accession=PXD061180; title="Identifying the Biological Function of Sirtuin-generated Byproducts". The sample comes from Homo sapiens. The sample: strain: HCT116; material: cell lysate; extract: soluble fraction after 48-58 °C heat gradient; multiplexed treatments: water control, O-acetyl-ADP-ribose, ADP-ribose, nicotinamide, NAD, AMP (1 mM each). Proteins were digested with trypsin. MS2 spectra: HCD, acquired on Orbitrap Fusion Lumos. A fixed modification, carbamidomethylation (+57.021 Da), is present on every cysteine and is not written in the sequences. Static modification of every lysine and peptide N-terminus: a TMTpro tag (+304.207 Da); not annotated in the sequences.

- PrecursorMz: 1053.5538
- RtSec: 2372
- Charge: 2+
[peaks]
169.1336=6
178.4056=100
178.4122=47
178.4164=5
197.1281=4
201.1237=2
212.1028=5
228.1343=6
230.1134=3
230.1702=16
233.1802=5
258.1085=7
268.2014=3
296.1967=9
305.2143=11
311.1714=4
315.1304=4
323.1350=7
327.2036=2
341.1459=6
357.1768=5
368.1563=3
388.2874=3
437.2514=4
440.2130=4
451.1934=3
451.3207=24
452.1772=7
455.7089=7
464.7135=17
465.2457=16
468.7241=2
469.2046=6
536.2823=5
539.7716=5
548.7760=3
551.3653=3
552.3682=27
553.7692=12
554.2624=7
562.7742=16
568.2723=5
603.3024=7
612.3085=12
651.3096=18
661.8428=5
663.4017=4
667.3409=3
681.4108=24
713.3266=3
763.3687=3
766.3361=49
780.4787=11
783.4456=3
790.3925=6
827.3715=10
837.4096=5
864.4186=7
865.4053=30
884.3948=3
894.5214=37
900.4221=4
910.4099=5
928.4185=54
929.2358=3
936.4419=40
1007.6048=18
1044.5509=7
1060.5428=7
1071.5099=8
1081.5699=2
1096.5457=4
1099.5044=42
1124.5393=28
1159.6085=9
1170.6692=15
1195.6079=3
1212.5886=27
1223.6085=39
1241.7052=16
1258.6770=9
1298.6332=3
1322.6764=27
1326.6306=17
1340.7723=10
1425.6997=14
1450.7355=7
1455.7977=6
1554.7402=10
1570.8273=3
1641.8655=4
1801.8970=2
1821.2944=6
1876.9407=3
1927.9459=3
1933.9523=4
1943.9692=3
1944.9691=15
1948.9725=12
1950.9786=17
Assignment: CADDVAYINVETK [99%]
Monoisotopic mass: 2105.0960 Da; Mass error: -1.4 ppm; Matched intensity: 44%; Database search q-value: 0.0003; Residues whose order the peaks leave open: none
Explained peaks:
- internal-IN, 228.1343
- cleaved tag, 305.2143
- internal-INV, 327.2036
- a1, 437.2514
- y1, 451.3207
- b1, 465.2457
- b2, 536.2823
- y2, 552.3682
- b3, 651.3096
- y3-H2O, 663.4017
- y3, 681.4108
- b4, 766.3361
- y4, 780.4787
- a5, 837.4096
- b5, 865.4053
- y5, 894.5214
- b6, 936.4419
- y6, 1007.6048
- precursor-H2O++, 1044.5509
- a7, 1071.5099
- b7, 1099.5044
- y7, 1170.6692
- b8, 1212.5886
- y8, 1241.7052
- a9, 1298.6332
- b9, 1326.6306
- y9, 1340.7723
- b10, 1425.6997
- y10, 1455.7977
- b11, 1554.7402
- y11, 1570.8273
- y12, 1641.8655